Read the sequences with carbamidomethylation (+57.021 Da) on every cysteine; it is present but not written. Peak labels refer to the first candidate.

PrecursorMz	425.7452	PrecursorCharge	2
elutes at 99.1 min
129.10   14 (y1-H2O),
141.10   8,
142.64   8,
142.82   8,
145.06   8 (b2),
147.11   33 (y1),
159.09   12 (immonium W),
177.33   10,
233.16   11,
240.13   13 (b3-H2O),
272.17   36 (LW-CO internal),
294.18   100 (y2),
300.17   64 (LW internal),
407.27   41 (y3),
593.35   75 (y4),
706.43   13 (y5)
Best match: GSLWLFK
Conf.: almost certain, 99%
PTMs: none
Intensity explained: 90%
Source protein: Methylosome protein WDR77 (WDR77, Q9BQA1)
Position in protein: 56-62
Observed mass: 849.476 Da
Residues the ladder does not order: G1-S2

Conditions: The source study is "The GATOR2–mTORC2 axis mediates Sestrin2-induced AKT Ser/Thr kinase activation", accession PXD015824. Organism: Homo sapiens. The digestion used trypsin. MS instrument: Orbitrap Fusion | fragmentation: HCD.